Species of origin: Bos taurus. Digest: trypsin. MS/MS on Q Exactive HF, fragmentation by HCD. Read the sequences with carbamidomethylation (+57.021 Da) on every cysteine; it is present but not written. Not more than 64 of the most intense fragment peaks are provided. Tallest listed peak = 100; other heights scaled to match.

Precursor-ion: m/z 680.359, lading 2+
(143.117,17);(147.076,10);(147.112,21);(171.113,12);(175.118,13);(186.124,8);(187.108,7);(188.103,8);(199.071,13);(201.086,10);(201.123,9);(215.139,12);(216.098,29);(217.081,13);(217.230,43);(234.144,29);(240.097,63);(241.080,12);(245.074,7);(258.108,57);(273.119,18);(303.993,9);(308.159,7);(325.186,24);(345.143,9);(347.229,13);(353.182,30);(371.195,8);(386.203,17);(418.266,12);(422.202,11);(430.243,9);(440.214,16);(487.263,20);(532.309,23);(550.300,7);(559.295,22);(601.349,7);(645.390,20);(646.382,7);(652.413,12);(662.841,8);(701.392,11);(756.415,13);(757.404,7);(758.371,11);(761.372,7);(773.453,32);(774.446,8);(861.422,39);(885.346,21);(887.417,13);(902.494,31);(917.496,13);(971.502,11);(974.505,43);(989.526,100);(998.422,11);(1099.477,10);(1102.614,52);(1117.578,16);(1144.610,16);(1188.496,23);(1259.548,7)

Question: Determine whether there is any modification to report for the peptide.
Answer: No, there is none to report.

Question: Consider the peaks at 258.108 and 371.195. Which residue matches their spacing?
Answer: The residue mass of leucine or isoleucine (L/I) is 113.084, which matches the gap of 113.087.

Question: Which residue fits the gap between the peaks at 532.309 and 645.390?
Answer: Here the gap is 113.081, a match for leucine or isoleucine (L/I) with its residue mass of 113.084.

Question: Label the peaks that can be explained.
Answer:
y9+: 989.526
b2-H2O+: 240.097
b2+: 258.108
y10+: 1102.614
y7+: 773.453
y8+: 902.494
b3-H2O+: 353.182
y2+: 234.144
y5+: 532.309
y1+: 147.112
y6+: 645.390
internal NALS: 386.203
b4-H2O+: 440.214
internal SE: 217.081
y3+: 347.229
internal SE-H2O: 199.071
b2-NH3+: 241.080
y4+: 418.266
internal IS: 201.123
b3+: 371.195

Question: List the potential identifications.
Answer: EQISEQLNALSK - 99%